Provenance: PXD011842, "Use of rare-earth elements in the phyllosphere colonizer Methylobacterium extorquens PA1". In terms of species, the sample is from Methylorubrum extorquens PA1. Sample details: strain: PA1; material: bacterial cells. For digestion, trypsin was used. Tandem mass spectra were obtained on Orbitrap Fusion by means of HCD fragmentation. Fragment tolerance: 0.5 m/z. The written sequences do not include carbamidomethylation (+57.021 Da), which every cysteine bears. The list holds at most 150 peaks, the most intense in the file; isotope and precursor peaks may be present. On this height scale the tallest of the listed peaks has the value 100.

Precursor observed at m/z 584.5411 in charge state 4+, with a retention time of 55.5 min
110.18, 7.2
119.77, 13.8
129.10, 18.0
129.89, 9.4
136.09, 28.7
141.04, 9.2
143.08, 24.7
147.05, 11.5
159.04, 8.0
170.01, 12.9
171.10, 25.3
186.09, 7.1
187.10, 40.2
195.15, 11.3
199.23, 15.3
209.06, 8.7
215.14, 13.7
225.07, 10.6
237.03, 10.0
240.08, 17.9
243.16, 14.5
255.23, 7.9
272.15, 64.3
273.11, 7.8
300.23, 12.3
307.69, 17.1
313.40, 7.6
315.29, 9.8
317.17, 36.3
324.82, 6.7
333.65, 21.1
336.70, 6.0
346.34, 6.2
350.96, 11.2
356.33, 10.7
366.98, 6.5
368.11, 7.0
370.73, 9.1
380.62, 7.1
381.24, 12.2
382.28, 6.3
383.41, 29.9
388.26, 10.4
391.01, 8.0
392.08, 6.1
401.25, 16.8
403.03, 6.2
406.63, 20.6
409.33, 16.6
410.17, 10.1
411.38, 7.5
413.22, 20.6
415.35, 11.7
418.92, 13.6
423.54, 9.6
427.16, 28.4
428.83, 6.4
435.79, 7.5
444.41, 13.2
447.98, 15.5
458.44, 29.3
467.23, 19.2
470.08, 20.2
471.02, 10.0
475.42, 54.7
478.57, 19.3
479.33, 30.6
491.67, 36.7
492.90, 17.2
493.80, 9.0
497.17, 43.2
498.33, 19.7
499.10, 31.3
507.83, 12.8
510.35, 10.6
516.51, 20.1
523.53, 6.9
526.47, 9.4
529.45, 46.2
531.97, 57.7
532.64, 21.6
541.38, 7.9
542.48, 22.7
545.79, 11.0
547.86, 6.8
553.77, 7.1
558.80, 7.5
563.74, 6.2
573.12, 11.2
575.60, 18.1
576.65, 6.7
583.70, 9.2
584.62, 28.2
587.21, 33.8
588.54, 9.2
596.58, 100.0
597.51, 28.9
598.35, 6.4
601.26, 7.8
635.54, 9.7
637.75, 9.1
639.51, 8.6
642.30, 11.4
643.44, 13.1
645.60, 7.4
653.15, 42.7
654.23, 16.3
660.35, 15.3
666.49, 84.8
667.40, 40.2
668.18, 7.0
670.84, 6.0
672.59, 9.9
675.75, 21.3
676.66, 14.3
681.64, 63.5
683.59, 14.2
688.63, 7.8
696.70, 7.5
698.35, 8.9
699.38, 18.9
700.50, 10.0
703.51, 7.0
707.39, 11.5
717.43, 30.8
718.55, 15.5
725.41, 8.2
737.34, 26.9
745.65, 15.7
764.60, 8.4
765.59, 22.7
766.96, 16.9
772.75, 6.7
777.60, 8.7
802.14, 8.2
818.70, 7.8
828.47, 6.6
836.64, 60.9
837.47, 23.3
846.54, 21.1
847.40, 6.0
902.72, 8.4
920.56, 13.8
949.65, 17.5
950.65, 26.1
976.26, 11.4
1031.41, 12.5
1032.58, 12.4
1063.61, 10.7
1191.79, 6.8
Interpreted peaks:
596.58 → y11^2+
666.49 → y6
272.15 → y2
681.64 → y13^2+
836.64 → y8
531.97 → y10^2+
475.42 → y9^2+
529.45 → y5
497.17 → b5
653.15 → y12^2+
667.40 → y6 isotope
717.43 → b7
479.33 → b5-18
383.41 → y7^2+ or y3-18
458.44 → y4
136.09 → immonium Y
837.47 → y8 isotope
765.59 → y7
846.54 → b8
516.51 → b10^2+
498.33 → b5 isotope
949.65 → y9
401.25 → y3
745.65 → y14^2+
718.55 → b7 isotope
660.35 → b6
1031.41 → b10
195.15 → b2
573.12 → b11^2+
637.75 → b12^2+
255.23 → y2-17
110.18 → immonium H
1191.79 → y11
828.47 → b8-18
847.40 → b8 isotope
Possible peptides: {"GHTNSYGEQGIELLAVHAGEPR": "99%"}
PTMs: none | Chemical formula: C100H155N31O34 | Monoisotopic mass: 2334.1353 Da | Error: +0.0 ppm | Intensity explained: 42% | Bond coverage: 17 of 21 | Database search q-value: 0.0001 | Measured neutral mass: 2334.135 Da | Residues whose order the peaks leave open: G1-H2, T3-S5, P21-R22